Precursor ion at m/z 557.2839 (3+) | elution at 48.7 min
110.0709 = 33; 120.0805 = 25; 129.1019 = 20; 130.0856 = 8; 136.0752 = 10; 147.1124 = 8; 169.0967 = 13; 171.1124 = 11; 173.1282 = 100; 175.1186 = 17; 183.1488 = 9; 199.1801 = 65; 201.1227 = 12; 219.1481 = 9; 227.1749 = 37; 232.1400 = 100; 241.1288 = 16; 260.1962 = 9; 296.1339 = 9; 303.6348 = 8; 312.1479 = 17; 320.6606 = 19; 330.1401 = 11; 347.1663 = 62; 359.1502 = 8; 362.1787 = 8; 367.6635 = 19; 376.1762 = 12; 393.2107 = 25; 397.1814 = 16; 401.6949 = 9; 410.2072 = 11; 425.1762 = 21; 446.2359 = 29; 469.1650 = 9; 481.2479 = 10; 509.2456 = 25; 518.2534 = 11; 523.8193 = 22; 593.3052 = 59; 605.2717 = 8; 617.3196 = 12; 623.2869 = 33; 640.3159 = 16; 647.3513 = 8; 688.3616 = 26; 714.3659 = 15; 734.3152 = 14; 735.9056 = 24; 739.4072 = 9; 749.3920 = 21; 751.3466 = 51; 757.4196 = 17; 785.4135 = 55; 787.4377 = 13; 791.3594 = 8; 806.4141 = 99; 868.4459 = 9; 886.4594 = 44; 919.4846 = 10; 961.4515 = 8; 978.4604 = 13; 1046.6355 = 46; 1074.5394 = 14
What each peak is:
  110.0709 imm. H
  120.0805 imm. F
  171.1124 internal LG
  175.1186 y1+
  232.1400 y2+
  296.1339 b3+
  303.6348 b7-NH3++
  312.1479 b7++
  330.1401 y3-NH3+
  347.1663 y3+
  367.6635 b8-NH3++
  376.1762 b8++
  446.2359 y4+
  481.2479 a6+
  509.2456 b6+
  593.3052 y5+
  605.2717 b7-H2O+
  623.2869 b7+
  734.3152 b8-NH3+
  749.3920 y7+
  751.3466 b8+
  806.4141 y8+
  961.4515 b11-NH3+
Best match: TGHGGVNQLGGVFVN(+0.98)GR [confident]
Modifications: deamidation on N15; Molecular formula: C71H112N24O23; Precursor error: -2.0 ppm; Backbone bonds with an ion: 11 of 16; Residues the ladder does not order: T1-H3, G4-V6, G11-V12

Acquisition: Sampled organism(s): Homo sapiens. The enzyme used for digestion was trypsin. Fragmentation by HCD.